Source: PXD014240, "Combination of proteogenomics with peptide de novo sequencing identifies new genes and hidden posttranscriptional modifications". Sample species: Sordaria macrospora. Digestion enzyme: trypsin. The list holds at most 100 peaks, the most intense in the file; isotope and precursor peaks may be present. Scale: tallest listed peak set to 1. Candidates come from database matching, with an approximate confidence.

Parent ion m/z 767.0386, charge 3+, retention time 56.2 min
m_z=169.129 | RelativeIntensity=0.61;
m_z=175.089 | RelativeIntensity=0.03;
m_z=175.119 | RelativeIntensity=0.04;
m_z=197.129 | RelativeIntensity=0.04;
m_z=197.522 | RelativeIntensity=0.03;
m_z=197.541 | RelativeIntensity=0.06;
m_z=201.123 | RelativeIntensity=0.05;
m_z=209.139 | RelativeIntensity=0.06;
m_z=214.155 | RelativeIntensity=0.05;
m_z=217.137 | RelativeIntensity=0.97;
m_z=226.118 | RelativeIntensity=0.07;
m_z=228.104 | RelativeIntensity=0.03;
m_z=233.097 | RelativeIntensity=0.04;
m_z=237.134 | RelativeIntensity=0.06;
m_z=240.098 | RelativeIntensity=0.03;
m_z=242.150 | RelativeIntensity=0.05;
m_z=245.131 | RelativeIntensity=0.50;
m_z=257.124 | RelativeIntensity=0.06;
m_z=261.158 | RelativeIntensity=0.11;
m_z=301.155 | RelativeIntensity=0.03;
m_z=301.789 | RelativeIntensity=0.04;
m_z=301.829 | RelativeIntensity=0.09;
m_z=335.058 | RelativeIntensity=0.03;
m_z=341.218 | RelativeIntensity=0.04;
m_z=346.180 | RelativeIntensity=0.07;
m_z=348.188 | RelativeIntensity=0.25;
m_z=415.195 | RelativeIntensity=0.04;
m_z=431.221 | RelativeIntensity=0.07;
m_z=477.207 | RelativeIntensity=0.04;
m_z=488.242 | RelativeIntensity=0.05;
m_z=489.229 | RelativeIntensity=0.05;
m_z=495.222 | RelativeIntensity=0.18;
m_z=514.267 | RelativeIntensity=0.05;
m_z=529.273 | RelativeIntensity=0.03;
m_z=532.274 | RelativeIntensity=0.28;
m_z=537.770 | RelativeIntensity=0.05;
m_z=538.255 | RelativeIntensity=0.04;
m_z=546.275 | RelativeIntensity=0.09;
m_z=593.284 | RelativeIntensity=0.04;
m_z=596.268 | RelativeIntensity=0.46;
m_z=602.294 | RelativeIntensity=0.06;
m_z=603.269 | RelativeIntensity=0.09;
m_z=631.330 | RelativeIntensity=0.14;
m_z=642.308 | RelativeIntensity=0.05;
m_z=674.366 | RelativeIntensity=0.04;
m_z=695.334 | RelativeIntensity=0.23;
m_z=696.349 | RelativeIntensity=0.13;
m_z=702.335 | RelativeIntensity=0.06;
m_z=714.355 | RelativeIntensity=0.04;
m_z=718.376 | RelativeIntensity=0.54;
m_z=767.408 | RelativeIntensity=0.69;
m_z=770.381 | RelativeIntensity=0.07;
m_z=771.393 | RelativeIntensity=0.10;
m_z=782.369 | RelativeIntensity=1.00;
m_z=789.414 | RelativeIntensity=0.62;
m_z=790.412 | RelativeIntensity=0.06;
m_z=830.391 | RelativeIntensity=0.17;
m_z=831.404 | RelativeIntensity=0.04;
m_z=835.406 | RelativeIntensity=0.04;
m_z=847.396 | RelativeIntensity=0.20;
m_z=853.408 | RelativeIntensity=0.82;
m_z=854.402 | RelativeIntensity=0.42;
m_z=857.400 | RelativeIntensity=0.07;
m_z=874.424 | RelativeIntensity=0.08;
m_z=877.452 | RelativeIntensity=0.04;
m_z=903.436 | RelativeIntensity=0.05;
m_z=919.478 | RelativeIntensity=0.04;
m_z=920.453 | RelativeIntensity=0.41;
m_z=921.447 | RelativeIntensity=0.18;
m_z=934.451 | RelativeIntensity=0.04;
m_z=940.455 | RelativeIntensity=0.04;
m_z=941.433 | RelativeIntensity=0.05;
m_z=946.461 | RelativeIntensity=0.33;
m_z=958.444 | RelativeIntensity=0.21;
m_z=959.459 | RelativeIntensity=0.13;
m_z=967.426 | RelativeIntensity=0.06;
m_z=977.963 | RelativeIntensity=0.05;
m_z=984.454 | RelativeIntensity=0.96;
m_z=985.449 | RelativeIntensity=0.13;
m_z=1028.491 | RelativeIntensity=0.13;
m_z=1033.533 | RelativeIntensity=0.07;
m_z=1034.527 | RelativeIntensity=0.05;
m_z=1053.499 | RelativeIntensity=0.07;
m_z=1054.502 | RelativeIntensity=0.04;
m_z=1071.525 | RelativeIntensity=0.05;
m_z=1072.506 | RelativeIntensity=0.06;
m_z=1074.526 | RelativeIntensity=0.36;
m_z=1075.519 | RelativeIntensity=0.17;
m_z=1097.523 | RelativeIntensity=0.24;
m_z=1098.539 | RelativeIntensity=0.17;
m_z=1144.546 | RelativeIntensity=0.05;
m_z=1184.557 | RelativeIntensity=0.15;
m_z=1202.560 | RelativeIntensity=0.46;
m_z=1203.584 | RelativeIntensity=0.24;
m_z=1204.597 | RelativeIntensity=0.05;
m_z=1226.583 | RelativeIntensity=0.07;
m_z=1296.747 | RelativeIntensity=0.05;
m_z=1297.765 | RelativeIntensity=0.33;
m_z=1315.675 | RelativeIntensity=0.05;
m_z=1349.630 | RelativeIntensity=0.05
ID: IMTSGNKDVQQLMASVTM(ox)SGGK (confidence 0.99)
Modified residues: oxidation on M18
Chemical formula: C93H163N27O34S3
Theoretical neutral mass: 2298.1018 Da
Precursor mass error: -3.4 ppm
Share of listed intensity explained: 62%
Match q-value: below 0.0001
Protein match: Vacuolar protein sorting-associated protein (SMACR_09548, A0A8S8ZY54)
Protein positions: 1494-1515
Fragment matches:
y3	261.158
y4	348.188
y5	495.222
y6	596.268
y7	695.334
y8	782.369
y9	853.408
y10	984.454
y11	1097.523
b2	245.131
b3	346.180
b8	847.396
b9	946.461
b10	1074.526
b10++	537.770
b11	1202.560
b12	1315.675
y5-CH4SO	431.221
y5-H2O	477.207
y6-CH4SO	532.274
y8-CH4SO	718.376
y9-CH4SO	789.414
y9-H2O	835.406
y10-CH4SO	920.453
y10-NH3	967.426
y11-CH4SO	1033.533
b4-H2O	415.195
b7-H2O	714.355
b11-H2O	1184.557
b11-NH3++	593.284
a2	217.137
int. VT	201.123
int. QL-CO	214.155
int. MT	233.097
int. QL	242.150
int. QQ	257.124
y9-CH4SO isotope	790.412
y10 isotope	985.449